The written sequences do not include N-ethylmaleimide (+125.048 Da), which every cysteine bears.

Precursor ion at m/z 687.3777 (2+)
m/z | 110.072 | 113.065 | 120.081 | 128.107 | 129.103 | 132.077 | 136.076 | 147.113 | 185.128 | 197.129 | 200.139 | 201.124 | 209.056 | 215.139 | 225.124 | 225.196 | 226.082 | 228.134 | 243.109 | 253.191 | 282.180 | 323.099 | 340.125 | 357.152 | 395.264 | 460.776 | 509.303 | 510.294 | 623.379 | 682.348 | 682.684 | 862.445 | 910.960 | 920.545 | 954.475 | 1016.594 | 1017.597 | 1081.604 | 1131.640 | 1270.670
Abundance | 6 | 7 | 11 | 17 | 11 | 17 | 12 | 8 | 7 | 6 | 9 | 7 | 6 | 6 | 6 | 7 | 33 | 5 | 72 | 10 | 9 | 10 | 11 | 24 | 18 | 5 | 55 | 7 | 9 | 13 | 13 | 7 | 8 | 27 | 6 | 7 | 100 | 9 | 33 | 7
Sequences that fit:
#1 NQNPPSLLDLPR(+10.01)	99%
Molecular formula: C53[13C]6H98N14[15N]4O19
Measured neutral mass: 1372.741 Da
Marked peaks: 185.128 y1, 201.124 int(SL), 226.082 b2-NH3, 243.109 b2, 282.180 y2, 340.125 b3-NH3, 357.152 b3, 395.264 y3, 460.776 y8++, 509.303 y9++, 510.294 y4, 623.379 y5, 920.545 y8, 1017.597 y9, 1131.640 y10

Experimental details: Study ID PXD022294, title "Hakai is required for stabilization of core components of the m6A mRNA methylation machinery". The biological material was derived from Drosophila melanogaster. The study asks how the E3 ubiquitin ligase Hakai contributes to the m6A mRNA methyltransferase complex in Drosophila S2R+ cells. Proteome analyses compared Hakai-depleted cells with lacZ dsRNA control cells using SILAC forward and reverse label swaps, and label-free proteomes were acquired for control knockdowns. Conditions of this sample: strain: S2R+; material: cells; silac mix: Hakai knockdown (heavy) vs lacZ control knockdown (light), forward. Protease: trypsin. Instrument = Q Exactive Plus; fragmentation = HCD.